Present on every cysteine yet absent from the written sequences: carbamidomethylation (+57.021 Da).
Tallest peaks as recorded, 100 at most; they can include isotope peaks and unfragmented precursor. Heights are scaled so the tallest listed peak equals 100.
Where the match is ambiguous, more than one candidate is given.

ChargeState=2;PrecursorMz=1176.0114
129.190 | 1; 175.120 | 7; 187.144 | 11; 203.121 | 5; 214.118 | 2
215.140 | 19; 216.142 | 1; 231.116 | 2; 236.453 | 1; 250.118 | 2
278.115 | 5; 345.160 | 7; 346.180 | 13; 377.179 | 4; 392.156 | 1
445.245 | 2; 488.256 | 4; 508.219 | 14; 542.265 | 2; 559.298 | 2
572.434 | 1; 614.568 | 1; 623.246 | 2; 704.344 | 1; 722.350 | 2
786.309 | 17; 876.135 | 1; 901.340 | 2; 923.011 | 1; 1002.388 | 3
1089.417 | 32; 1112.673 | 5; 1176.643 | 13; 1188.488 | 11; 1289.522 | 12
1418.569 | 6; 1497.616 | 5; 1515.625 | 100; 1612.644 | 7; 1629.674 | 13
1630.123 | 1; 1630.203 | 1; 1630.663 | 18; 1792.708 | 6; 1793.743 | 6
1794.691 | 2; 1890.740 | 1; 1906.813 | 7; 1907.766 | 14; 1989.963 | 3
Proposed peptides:
1) TIMVNYNPETVSTDYDMSDR 99%
Modified residues: none
Elemental formula: C98H151N25O38S2
Matched intensity: 80%
Backbone bonds with an ion: 17 of 19
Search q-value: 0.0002
Neutral mass: 2350.008 Da
Residues the ladder does not order: T1-I2, S18-D19
Fragment annotation:
1515.625: y13
1089.417: y9
215.140: b2
786.309: y6
508.219: y4
1629.674: y14
346.180: b3
1289.522: y11
1188.488: y10
187.144: a2
345.160: int(MVN)
175.120: y1
1612.644: y14-NH3
1792.708: y15
1418.569: y12
1497.616: y13-H2O
203.121: int(MV-CO)
278.115: int(NY)
377.179: y3
1002.388: y8
542.265: b5-NH3
231.116: int(MV)
214.118: int(VN)
901.340: y7
250.118: int(NY-CO)
722.350: b6
623.246: y5
445.245: b4
559.298: b5
392.156: int(NYN)
704.344: b6-H2O
216.142: b2 isotope

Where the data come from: Species in the dataset: Spodoptera frugiperda and Trichoplusia ni. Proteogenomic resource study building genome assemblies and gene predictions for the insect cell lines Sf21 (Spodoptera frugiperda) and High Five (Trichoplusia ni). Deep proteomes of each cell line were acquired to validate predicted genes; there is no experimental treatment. Sample conditions: strain: High Five; material: cells; extract: tryptic peptides, high pH reversed-phase prefractionated; method: MaxQuant Andromeda peak list, HCD FTMS. Digestion was done with trypsin. The software merged each recognised isotope cluster into one peak at charge 1.